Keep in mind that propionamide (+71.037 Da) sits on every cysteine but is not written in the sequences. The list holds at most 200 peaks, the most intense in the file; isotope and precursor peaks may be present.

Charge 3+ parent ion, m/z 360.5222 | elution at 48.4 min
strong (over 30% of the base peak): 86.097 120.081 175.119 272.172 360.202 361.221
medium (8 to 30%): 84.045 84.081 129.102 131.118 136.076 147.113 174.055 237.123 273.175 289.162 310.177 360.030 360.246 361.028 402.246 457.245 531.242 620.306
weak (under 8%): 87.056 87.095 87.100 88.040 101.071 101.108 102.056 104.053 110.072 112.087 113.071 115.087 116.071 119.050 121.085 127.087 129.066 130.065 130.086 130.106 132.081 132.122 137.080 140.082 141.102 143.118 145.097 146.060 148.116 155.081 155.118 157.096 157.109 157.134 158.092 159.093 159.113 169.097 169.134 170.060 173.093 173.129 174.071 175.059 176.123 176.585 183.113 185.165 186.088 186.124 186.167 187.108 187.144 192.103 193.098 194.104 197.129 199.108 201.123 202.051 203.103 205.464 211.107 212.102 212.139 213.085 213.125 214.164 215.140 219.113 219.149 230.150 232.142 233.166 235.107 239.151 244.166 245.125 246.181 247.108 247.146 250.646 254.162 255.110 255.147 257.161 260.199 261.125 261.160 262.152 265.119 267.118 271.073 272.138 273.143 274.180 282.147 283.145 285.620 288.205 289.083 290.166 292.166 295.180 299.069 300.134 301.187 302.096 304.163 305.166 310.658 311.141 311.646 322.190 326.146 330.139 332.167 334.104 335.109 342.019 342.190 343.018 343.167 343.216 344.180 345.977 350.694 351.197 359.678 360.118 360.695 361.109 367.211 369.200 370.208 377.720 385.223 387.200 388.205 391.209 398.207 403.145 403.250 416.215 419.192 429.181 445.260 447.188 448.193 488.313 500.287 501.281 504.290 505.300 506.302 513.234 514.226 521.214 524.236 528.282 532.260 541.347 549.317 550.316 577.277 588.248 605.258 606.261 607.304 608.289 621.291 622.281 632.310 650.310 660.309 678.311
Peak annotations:
- 175.119: y(1)+ +R
- 289.162: y(2)+ +N
- 402.246: y(3)+ +L
- 549.317: y(4)+ +F
- 230.150: b(2)+ +KT
- 301.187: b(3)+ +A
- 416.215: b(4)+ +D
- 531.242: b(5)+ +D
- 678.311: b(6)+ +F
- 157.109: y(1)-H2O+
- 158.092: y(1)-NH3+
- 272.138: y(2)-NH3+
- 385.223: y(3)-NH3+
- 212.139: b(2)-H2O+
- 213.125: b(2)-NH3+
- 398.207: b(4)-H2O+
- 513.234: b(5)-H2O+
- 101.108: a(1)+
- 302.096: int(ADD)
- 403.145: int(TADD)
- 84.081: immonium K-NH3
- 86.097: immonium L/I
- 87.056: immonium N
- 88.040: immonium D
- 112.087: immonium R-NH3
- 120.081: immonium F
- 87.100: immonium L/I M+1
- 121.085: immonium F M+1
- 176.123: y(1)+ M+1
- 273.143: y(2)-NH3+ M+1
- 290.166: y(2)+ M+1
- 403.250: y(3)+ M+1
Peptide matches:
1. KTADDFLNR 99%
Mods: none
Chemical formula: C46H74N14O16
Monoisotopic mass: 1078.5407 Da
Precursor error: +3.7 ppm
Species: Homo sapiens
Observed mass: 1078.545 Da
Order not fixed by the main ion series: K1-T2

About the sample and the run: The sample was obtained from Homo sapiens. The sample was digested using trypsin. Fragmentation was carried out by HCD, with Q Exactive HF as the instrument.